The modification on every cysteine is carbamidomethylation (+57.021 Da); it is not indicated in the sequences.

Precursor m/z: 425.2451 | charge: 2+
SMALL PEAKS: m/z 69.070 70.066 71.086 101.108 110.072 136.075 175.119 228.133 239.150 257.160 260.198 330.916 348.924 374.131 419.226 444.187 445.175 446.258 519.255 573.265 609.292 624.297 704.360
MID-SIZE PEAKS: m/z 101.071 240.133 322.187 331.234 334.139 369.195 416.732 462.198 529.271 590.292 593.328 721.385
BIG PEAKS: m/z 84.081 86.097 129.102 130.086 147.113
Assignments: 84.081 = imm. K-NH3, 86.097 = imm. L/I, 101.071 = imm. Q, 101.108 = a1+, 129.102 = y1-H2O+, 130.086 = y1-NH3+, 147.113 = y1+, 239.150 = b2-H2O+, 240.133 = b2-NH3+, 257.160 = b2+, 260.198 = y2+, 331.234 = y3+, 334.139 = internal FDA, 416.732 = precursor-NH3++, 446.258 = y4+, 462.198 = internal QFDA, 519.255 = b4+, 573.265 = b5-NH3+, 590.292 = b5+, 593.328 = y5+, 704.360 = y6-NH3+, 721.385 = y6+
ID: KQFDAIK
Chance of being right: 99%
Other candidates: none close
Modified residues: none
Calculated monoisotopic mass: 848.4756 Da
Mass error: +0.1 ppm
Cleavages seen: 6 of 6
Protein match: Pyruvate dehydrogenase E1 component subunit alpha (BATR1942_05060, A0ABN3Z841)
Location: 14-20
Residues whose order the peaks leave open: none

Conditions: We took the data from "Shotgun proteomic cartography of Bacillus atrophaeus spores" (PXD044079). Taxonomy: Bacillus atrophaeus ATCC 9372. Enzyme: trypsin. Instrument: Q Exactive HF.